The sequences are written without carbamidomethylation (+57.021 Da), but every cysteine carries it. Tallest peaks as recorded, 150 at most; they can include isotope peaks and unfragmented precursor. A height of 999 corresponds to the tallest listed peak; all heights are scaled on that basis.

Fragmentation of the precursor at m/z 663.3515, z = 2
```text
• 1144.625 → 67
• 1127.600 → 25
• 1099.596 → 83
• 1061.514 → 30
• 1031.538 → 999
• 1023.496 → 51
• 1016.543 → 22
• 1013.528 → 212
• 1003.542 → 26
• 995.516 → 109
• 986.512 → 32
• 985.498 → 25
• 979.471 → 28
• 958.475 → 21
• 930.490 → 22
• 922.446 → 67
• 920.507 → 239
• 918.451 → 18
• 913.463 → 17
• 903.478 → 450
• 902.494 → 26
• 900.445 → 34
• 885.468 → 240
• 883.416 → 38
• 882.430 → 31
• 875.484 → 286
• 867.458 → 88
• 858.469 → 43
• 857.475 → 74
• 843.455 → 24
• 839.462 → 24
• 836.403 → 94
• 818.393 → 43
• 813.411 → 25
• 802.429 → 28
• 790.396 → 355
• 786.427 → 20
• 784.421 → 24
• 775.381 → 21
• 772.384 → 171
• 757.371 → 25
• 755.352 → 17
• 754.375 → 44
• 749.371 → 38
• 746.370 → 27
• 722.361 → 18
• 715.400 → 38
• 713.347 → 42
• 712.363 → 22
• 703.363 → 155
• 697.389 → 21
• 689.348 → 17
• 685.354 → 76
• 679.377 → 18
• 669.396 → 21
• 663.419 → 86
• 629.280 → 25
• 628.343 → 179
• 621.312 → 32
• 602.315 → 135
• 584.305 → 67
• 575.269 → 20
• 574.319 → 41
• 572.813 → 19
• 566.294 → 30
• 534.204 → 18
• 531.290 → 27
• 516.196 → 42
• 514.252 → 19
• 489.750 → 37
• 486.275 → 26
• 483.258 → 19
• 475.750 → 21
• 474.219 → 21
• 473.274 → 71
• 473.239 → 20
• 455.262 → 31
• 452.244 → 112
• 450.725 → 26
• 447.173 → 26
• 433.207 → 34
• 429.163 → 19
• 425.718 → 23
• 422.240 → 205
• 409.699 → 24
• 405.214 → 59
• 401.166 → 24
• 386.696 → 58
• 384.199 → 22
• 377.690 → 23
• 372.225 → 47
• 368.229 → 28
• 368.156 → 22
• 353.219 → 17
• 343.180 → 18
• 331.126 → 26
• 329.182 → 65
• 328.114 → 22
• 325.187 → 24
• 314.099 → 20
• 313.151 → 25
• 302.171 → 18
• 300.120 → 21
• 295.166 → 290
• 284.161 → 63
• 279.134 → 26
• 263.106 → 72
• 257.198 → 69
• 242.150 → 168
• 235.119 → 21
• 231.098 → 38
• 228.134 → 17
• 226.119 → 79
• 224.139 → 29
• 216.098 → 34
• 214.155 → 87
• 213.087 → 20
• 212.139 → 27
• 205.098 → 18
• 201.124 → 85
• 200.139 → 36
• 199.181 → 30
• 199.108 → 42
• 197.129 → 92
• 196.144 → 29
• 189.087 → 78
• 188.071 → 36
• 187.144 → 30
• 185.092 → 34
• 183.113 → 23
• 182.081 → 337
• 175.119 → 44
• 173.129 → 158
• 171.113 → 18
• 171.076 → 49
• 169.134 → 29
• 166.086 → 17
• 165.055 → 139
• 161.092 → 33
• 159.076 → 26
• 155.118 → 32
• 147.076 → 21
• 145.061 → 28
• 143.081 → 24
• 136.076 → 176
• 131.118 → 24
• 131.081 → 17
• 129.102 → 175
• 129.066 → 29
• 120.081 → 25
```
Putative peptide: KKDTETSLQIY, probability 0.99
Modifications: none | Chemical formula: C58H96N14O21 | Precursor mass error: +0.8 ppm | Protein match: Cell division cycle protein 73 (cdc-73, Q9N5U5) | Species: Caenorhabditis elegans | Neutral mass: 1324.688 Da | Residues the ladder does not order: none
Peaks accounted for:
1031.538  b9
903.478  b8
790.396  b7
182.081  y1
295.166  y2
875.484  a8
885.468  b8-18
1013.528  b9-18
136.076  immonium Y
772.384  b7-18
242.150  int(LQ)
173.129  int(SL-28)
703.363  b6
602.315  b5
452.244  b8^2+
836.403  y7-17
214.155  int(LQ-28)
201.124  int(SL)
189.087  int(TS)
685.354  b6-18
473.274  b4
257.198  b2
1144.625  b10
584.305  b5-18
329.182  int(SLQ)
284.161  int(TSL-18)
405.214  y3-18
386.696  b7-18^2+
171.076  int(TS-18)
372.225  b3
574.319  a5
231.098  int(TE)
161.092  int(TS-28)
455.262  b4-18
447.173  int(DTET)
1003.542  a9
1127.600  b10-17
183.113  int(SL-18)
474.219  int(KDTE)
213.087  int(TE-18)
572.813  b10^2+
343.180  b6-18^2+
302.171  int(TSL)

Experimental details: Derived from Caenorhabditis elegans. Recorded for this sample: strain: syp-4::ha(ie29); gfp::cosa-1(meIs8); genotype: HA-tagged SYP-4, GFP-tagged COSA-1; material: meiotic nuclei from germline; time: young adult (48 hours after L1); medium: peptone-enriched nematode growth medium with E. coli OP50; treatment: bait: anti-HA antibody (SYP-4::HA); extract: anti-HA immunoprecipitation, in-gel digestion. Proteolysis: chymotrypsin.